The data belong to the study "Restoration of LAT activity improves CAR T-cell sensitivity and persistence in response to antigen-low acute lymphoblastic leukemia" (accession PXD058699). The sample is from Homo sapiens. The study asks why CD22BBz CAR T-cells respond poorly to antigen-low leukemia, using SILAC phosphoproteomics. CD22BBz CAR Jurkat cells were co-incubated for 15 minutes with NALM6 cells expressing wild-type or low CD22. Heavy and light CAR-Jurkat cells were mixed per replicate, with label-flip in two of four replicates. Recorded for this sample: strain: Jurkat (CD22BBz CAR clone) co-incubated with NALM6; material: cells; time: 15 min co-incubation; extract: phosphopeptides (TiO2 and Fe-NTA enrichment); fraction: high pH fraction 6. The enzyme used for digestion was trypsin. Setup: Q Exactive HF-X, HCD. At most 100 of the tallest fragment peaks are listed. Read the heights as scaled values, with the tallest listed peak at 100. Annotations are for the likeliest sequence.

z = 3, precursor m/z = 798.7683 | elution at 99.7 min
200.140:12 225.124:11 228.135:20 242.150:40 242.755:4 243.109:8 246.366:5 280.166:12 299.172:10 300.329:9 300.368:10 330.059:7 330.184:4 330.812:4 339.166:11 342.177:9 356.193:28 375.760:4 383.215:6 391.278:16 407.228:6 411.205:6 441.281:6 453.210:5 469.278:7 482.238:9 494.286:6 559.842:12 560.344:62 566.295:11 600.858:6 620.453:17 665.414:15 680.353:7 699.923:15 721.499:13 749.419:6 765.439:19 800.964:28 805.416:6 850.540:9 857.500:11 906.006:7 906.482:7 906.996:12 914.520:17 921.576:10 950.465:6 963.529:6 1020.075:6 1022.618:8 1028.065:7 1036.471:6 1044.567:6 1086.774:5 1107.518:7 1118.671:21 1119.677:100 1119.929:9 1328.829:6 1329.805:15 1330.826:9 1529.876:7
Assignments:
y3	391.278
y5	620.453
y6	721.499
y7	850.540
y8	921.576
y9	1022.618
y10	1119.677
y10^2	560.344
y12	1329.805
y12^2	665.414
y16^2	906.482
y17^2	963.529
b2	242.150
b3	356.193
b4	469.278
y13-98^2	699.923
y14-98	1529.876
y14-98^2	765.439
y14-18^2	805.416
y15-98^2	800.964
y16-98^2	857.500
y17-98^2	914.520
b2-17	225.124
b3-17	339.166
b5-17	566.295
b7-18	749.419
a4	441.281
internal NI-28	200.140
internal NI	228.135
internal QN	243.109
internal NLA	299.172
internal NIN	342.177
Assignment: LQNINLAMS(+79.97)PLPTAETPK(+4.03)PLR(+6.02), probability 99%
Precursor mass error: +1.8 ppm
Explained intensity: 70%
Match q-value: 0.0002
Protein match: Hypoxia-inducible factor 1-alpha (HIF1A, Q16665)
Location: 443-463